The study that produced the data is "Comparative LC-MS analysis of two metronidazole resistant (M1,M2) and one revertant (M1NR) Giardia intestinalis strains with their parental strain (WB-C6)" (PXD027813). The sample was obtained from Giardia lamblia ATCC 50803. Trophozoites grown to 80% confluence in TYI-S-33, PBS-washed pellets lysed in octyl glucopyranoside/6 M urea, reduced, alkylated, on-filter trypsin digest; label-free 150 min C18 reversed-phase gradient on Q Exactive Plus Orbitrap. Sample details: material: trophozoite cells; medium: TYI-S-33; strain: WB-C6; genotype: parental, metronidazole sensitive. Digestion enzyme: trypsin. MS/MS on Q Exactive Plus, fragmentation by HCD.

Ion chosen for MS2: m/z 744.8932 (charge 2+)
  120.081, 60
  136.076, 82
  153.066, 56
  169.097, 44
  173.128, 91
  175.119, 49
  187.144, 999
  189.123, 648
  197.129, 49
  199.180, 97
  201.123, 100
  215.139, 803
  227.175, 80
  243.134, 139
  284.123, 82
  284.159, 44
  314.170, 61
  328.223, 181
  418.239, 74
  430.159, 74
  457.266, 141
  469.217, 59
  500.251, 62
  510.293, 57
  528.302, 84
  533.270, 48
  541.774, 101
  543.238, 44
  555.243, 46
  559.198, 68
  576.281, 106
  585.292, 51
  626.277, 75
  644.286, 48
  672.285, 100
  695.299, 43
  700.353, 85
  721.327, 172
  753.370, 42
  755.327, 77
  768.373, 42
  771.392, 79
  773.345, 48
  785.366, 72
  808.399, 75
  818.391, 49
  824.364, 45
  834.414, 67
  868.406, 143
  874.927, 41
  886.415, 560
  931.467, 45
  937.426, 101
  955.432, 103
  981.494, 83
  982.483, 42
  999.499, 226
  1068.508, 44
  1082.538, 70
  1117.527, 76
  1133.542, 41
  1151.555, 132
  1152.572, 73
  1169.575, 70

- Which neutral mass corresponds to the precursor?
  Result 1487.772 Da; calc: (m/z − 1.00728) × 2.

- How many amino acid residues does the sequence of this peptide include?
  The peptide has 15 residues.

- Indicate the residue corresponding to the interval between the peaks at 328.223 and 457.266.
  For a gap of 129.043, the match is glutamate (E), with residue mass 129.043.

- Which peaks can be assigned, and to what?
  SI-CO internal	173.128
a2	187.144
y2	189.123
b2-H2O	197.129
IL-CO internal	199.180
SI internal	201.123
b2	215.139
IL internal	227.175
LE internal	243.134
LEA internal	314.170
b3	328.223
b4	457.266
b5-H2O	510.293
b5	528.302
b7	700.353
b8	771.392
b9-H2O	868.406
b9	886.415
b10-H2O	981.494
b10	999.499
b11-H2O	1082.538
b12-H2O	1169.575

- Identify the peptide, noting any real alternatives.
  TILEAGDADLTSILG
Confidence: very strong
Alternatives: none found

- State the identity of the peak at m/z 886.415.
  The annotation at m/z 886.415 is b9, which stands for the first 9 residues (TILEAGDAD), charge 1+.